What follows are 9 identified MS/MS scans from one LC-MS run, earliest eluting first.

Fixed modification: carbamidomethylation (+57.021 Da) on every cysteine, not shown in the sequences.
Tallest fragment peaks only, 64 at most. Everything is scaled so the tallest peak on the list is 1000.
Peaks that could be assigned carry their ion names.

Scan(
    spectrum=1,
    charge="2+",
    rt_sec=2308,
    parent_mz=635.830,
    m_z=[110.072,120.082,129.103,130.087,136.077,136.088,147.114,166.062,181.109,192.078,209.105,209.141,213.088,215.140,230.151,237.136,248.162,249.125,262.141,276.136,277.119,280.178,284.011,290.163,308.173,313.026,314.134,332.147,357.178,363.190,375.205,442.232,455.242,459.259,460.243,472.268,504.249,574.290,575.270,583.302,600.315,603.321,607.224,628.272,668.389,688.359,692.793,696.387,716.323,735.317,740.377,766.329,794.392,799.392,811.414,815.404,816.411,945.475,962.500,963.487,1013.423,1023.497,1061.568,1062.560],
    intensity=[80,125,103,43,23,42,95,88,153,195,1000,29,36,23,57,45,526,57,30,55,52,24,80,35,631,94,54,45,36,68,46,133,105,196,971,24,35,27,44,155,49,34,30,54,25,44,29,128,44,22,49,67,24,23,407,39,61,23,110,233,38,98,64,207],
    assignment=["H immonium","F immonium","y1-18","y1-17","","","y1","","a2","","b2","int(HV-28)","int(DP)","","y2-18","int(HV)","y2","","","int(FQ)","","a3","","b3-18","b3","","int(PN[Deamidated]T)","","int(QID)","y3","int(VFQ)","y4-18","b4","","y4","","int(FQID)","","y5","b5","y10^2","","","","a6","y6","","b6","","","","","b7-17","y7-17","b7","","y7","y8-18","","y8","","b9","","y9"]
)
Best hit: AHVFQIDPN[Deamidated]TK
Estimated probability: 99%

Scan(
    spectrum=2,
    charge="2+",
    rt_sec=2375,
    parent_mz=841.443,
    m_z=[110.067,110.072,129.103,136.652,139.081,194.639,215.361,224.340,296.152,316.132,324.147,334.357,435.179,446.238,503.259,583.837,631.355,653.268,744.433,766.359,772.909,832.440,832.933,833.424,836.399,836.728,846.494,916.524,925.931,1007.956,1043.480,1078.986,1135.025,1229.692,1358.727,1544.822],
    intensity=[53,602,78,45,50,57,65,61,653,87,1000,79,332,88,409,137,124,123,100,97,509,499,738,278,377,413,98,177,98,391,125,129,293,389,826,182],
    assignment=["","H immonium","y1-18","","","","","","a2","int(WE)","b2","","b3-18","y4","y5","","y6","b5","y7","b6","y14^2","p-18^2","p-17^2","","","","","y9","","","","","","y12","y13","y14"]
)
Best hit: HWEAELATLKGNNAK
Estimated probability: 99%

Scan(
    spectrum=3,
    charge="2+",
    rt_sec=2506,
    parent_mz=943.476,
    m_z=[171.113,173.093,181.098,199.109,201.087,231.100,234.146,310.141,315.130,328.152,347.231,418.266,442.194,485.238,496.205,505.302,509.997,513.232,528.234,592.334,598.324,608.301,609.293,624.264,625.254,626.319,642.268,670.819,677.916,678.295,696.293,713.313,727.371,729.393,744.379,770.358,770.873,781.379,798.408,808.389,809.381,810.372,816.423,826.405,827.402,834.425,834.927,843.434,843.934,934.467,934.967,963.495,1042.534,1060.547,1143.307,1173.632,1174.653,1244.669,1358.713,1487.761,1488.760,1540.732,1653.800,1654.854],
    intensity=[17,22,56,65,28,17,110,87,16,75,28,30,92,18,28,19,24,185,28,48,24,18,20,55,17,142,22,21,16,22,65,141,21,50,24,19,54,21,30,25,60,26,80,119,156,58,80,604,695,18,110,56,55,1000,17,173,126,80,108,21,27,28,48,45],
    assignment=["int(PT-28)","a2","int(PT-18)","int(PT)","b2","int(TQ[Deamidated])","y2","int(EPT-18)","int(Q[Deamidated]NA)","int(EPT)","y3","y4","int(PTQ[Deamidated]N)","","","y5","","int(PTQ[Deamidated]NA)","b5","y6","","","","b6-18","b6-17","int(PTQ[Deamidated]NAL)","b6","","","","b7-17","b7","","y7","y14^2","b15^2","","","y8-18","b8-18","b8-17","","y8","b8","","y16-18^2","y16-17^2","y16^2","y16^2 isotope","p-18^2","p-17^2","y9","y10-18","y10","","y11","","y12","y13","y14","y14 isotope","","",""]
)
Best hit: AEPTQ[Deamidated]NALPFSHSSAISK
Estimated probability: 99%

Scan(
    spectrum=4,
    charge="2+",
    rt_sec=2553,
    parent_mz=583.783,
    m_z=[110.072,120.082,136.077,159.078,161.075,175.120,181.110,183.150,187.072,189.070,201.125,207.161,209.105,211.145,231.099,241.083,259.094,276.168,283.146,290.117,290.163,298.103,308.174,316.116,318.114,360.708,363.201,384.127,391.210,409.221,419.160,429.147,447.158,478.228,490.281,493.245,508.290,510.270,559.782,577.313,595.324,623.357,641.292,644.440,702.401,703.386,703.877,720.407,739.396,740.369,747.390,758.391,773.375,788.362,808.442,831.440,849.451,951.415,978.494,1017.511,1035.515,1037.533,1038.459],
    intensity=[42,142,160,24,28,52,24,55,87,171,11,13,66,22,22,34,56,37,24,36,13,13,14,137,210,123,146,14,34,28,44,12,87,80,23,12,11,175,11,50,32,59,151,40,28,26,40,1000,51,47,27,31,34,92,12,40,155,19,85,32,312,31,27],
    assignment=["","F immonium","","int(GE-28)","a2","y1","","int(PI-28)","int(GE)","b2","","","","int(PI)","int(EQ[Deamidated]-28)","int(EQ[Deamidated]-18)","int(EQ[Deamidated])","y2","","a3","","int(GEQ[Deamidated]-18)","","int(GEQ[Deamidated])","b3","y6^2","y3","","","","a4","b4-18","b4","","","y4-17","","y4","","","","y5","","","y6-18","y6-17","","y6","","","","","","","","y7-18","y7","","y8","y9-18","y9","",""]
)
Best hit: MGEQ[Deamidated]PIFSTR
Estimated probability: 99%

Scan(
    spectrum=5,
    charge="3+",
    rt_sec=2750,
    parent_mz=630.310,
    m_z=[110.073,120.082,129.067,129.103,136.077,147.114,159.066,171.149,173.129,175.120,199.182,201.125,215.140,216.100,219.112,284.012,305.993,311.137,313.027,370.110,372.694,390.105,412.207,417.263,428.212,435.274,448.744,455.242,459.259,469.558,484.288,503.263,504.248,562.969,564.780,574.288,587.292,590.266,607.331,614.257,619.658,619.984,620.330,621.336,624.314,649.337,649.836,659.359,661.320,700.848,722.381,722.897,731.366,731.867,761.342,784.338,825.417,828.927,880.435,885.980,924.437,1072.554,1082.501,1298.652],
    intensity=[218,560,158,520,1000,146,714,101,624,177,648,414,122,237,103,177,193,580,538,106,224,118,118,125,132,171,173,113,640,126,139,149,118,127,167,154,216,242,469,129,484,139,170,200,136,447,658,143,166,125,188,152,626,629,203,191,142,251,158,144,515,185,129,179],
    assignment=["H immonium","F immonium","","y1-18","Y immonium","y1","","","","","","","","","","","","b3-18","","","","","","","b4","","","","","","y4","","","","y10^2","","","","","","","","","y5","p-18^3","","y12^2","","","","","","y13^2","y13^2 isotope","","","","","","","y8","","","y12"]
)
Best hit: [Acetyl]-ANTVYGLGFSSEHHLSK
Estimated probability: 90%

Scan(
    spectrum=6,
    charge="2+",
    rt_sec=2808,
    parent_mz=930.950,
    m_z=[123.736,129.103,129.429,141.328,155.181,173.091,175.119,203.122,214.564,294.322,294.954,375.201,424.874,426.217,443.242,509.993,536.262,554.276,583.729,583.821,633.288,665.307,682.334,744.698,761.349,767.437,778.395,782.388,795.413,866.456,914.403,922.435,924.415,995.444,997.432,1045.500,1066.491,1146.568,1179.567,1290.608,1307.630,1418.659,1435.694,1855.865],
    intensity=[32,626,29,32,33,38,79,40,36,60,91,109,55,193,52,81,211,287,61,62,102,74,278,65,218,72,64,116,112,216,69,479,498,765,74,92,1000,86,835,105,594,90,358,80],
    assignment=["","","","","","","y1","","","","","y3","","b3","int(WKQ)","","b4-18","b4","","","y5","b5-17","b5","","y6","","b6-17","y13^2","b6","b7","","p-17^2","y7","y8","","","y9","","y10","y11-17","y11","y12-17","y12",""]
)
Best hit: [Gln->pyro-Glu]-QWKQQLAAYQEEAER
Estimated probability: 99%

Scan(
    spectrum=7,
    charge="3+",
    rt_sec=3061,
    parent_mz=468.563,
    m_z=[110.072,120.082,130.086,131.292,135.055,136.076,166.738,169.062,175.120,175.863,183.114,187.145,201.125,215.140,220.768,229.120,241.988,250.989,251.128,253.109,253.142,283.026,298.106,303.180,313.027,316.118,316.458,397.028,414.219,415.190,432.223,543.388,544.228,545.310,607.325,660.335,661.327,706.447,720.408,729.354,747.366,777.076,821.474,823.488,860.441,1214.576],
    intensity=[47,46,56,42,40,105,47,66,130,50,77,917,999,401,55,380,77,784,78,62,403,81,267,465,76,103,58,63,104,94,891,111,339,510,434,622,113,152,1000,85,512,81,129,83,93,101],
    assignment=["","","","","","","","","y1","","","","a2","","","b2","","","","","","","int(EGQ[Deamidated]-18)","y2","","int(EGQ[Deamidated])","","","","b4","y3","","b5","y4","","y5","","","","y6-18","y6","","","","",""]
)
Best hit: DLEGQ[Deamidated]LSDLEQR
Estimated probability: 99%

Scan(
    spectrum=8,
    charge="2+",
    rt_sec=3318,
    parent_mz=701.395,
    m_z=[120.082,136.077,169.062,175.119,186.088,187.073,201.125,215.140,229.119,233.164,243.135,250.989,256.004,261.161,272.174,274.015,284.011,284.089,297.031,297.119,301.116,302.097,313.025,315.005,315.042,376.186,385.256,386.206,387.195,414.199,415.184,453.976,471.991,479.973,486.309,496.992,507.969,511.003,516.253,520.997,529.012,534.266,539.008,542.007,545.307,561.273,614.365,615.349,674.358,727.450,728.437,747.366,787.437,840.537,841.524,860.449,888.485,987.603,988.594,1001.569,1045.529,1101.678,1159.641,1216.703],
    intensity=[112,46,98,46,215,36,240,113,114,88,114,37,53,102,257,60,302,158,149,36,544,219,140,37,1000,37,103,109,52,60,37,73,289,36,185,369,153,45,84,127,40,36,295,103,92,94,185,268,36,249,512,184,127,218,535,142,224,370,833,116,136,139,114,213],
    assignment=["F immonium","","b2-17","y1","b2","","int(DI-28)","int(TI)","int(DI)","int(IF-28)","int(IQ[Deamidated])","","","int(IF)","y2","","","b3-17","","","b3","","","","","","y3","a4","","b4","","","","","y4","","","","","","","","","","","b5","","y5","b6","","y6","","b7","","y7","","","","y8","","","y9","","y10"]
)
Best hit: GQDIFIIQ[Deamidated]TIPR
Estimated probability: 99%

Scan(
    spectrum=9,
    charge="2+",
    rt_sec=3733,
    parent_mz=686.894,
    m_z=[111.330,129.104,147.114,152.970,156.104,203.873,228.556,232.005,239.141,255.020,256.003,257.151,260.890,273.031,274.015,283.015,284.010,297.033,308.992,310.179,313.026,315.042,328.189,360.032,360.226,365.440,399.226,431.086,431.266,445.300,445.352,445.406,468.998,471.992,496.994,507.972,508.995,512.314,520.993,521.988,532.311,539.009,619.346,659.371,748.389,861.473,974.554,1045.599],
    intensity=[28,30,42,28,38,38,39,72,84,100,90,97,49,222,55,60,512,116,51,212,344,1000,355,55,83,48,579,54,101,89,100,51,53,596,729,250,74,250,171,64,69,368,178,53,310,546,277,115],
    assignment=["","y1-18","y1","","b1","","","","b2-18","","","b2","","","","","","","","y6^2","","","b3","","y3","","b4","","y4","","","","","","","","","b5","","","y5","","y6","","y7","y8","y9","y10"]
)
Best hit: [Acetyl]-LTAALLESTANVK
Estimated probability: 99%

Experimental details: The biological source of the sample is Homo sapiens. Digestion was done with trypsin. MS/MS fragmentation: HCD.